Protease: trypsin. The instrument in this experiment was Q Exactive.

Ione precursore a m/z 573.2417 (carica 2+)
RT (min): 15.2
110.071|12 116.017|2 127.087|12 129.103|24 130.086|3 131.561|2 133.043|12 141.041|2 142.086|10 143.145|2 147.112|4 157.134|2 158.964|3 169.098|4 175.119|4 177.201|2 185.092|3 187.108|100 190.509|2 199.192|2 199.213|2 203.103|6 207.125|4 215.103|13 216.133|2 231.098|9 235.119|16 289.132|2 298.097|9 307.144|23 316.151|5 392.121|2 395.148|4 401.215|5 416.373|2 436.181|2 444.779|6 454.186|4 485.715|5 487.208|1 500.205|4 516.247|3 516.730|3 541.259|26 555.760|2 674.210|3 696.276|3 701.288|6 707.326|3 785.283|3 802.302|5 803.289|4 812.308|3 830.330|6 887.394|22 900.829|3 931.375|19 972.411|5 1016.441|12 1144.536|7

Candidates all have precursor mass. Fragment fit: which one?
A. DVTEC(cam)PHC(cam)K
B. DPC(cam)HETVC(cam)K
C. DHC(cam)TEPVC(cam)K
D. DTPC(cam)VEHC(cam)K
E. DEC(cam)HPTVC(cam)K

Selected: A, DVTEC(cam)PHC(cam)K.

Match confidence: near certain
Fragment annotation: 110.071 (immonium H) | 129.103 (y1-H2O) | 130.086 (y1-NH3) | 133.043 (immonium C(cam)) | 147.112 (y1) | 187.108 (a2) | 203.103 (int. TE-CO) | 207.125 (int. PH-CO) | 215.103 (b2) | 231.098 (int. TE) | 235.119 (int. PH) | 289.132 (y2-H2O) | 298.097 (int. HC(cam)) | 307.144 (y2) | 316.151 (b3) | 395.148 (int. C(cam)PH) | 541.259 (y4) | 701.288 (y5) | 830.330 (y6) | 931.375 (y7)